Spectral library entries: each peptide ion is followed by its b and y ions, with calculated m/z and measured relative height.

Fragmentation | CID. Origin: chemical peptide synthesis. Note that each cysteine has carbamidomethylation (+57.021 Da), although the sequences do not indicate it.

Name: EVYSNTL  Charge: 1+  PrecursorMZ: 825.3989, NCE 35
347.193 6 y(3)
392.182 8 b(3)
434.225 13 y(4)
479.214 9 b(4)
593.257 23 b(5)
597.288 53 y(5)
694.304 100 b(6)

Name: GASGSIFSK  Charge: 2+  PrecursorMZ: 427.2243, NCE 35
129.066 9 b(2)
147.113 3 y(1)
216.098 10 b(3)
234.145 8 y(2)
273.119 3 b(4)
360.151 4 b(5)
363.195 61 y(7) 2+
381.213 11 y(3)
398.714 1 y(8) 2+
473.235 5 b(6)
494.297 9 y(4)
581.329 12 y(5)
620.304 6 b(7)
638.351 27 y(6)
707.336 9 b(8)
725.383 100 y(7)

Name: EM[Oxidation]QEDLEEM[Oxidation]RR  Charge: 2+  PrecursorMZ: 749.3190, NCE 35
425.216 50 y(6) 2+
607.298 50 y(4)
649.213 50 b(5)
684.798 50 y(10) 2+
849.425 100 y(6)

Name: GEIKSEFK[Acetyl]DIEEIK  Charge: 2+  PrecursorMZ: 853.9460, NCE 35
260.197 4 y(2)
300.155 2 b(3)
389.239 3 y(3)
428.250 3 b(4)
458.753 1 y(7) 2+
515.282 6 b(5)
518.282 9 y(4)
538.767 1 b(9) 2+
595.309 1 b(10) 2+
631.366 29 y(5)
640.324 1 y(10) 2+
644.325 10 b(6)
659.830 3 b(11) 2+
704.372 42 y(11) 2+
724.351 5 b(12) 2+
746.393 22 y(6)
760.914 93 y(12) 2+
780.893 3 b(13) 2+
791.393 8 b(7)
825.435 4 y(13) 2+
916.499 18 y(7)
961.499 14 b(8)
1063.567 30 y(8)
1076.526 26 b(9)
1189.610 13 b(10)
1192.610 25 y(9)
1279.642 100 y(10)
1318.652 11 b(11)
1407.737 9 y(11)
1447.695 21 b(12)
1560.779 13 b(13)

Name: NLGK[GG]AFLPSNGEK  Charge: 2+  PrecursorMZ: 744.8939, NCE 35
228.134 4 b(2)
276.155 1 y(2)
285.156 2 b(3)
333.177 2 y(3)
429.745 1 b(7) 2+
446.232 2 y(8) 2+
447.220 1 y(4)
527.294 11 b(4)
534.252 4 y(5)
598.331 10 b(5)
602.820 7 y(10) 2+
607.320 2 b(11) 2+
631.305 100 y(6)
671.841 3 b(12) 2+
687.872 13 y(12) 2+
858.483 37 b(7)
891.457 21 y(8)
955.536 1 b(8)
962.494 36 y(9)
1204.632 3 y(10)
1261.654 6 y(11)
1342.675 4 b(12)

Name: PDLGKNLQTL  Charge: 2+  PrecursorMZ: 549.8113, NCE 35
213.087 38 b(2)
233.150 40 y(2)
326.171 23 b(3)
361.208 10 y(3)
369.711 2 b(7) 2+
383.193 10 b(4)
433.740 23 b(8) 2+
443.771 8 y(8) 2+
474.292 8 y(4)
484.264 100 b(9) 2+
511.287 19 b(5)
588.335 4 y(5)
625.330 4 b(6)
716.430 6 y(6)
738.414 27 b(7)
773.452 35 y(7)
866.473 73 b(8)
886.536 46 y(8)
967.521 6 b(9)
1001.563 15 y(9)

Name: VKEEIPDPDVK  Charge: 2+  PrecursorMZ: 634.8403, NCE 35
228.171 10 b(2)
246.181 28 y(2)
357.213 6 b(3)
458.261 100 y(4)
486.256 5 b(4)
573.288 1 y(5)
585.306 9 y(10) 2+
599.340 51 b(5)
670.341 68 y(6)
696.393 1 b(6)
783.425 13 y(7)
811.420 90 b(7)
912.467 12 y(8)
1023.499 46 b(9)
1041.510 39 y(9)
1122.568 6 b(10)

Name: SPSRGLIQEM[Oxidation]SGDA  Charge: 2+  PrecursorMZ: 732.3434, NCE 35
349.135 3 y(4)
428.225 5 b(4)
485.247 2 b(5)
496.171 10 y(5)
558.279 10 b(10) 2+
598.331 20 b(6)
601.795 12 b(11) 2+
625.213 15 y(6)
630.306 8 b(12) 2+
640.301 5 y(12) 2+
687.820 100 b(13) 2+
688.827 11 y(13) 2+
711.415 65 b(7)
753.272 22 y(7)
839.473 38 b(8)
866.356 8 y(8)
968.516 22 b(9)
1036.462 3 y(10)
1115.551 14 b(10)
1202.583 1 b(11)
1279.595 1 y(12)

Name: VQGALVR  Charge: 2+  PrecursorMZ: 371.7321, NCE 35
175.119 2 y(1)
228.134 36 b(2)
274.187 3 y(2)
285.156 2 b(3)
322.198 12 y(6) 2+
356.193 3 b(4)
387.271 4 y(3)
458.309 3 y(4)
515.330 100 y(5)
643.389 3 y(6)

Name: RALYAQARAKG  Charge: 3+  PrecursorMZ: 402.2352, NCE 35
251.658 7 y(5) 2+
275.171 3 y(3)
288.169 20 b(5) 2+
315.688 10 y(6) 2+
341.230 43 b(3)
351.206 17 y(7) 2+
352.198 13 b(6) 2+
387.716 20 b(7) 2+
431.272 13 y(4)
432.738 7 y(8) 2+
465.767 27 b(8) 2+
501.286 13 b(9) 2+
502.310 63 y(5)
504.293 100 b(4)
524.799 13 y(10) 2+
565.333 30 b(10) 2+
575.330 50 b(5)
630.368 27 y(6)
701.405 7 y(7)
703.389 7 b(6)